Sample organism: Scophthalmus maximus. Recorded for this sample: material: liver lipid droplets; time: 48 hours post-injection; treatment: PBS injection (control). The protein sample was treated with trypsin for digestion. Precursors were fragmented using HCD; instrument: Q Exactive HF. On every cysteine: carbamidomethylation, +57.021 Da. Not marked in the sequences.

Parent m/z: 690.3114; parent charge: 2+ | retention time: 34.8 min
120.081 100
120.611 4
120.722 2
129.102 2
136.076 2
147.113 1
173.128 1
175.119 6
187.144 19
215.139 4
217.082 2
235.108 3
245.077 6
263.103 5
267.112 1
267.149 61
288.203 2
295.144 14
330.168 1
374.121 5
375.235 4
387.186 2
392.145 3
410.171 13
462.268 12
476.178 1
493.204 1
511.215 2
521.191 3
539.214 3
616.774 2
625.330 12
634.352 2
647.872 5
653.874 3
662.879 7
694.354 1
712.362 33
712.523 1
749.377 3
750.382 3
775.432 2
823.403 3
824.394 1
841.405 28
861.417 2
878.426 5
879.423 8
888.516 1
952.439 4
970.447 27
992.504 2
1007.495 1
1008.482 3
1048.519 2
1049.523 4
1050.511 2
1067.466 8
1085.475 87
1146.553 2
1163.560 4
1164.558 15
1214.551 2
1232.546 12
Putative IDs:
#1 FFDEESYSSLR 99%
Modified residues: none
Intensity explained: 79%
Cleavages seen: 10 of 10
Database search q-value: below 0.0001
Residues whose order the peaks leave open: none
Peak annotations: 120.08 [imm. F], 1085.48 [y9], 267.15 [a2], 712.36 [y6], 841.41 [y7], 970.45 [y8], 295.14 [b2], 410.17 [b3], 1232.55 [y10], 462.27 [y4], 625.33 [y5], 1067.47 [y9-H2O], 245.08 [int. DE], 175.12 [y1], 263.10 [int. FD], 374.12 [int. DEE], 375.24 [y3], 952.44 [y8-H2O], 392.15 [int. FDE], 235.11 [int. FD-CO], 521.19 [int. FDEE], 539.21 [b4], 136.08 [imm. Y], 217.08 [int. ES], 288.20 [y2], 511.22 [a4], 616.77 [y10 2+], 694.35 [y6-H2O]
Likely interfering peptide: TIDGLEDSLTSAR, 2+, precursor 689.34. Ions: 215.14 [b2], 330.17 [b3], 387.19 [b4], 634.35 [y6], 749.38 [y7], 878.43 [y8], 1163.56 [y11]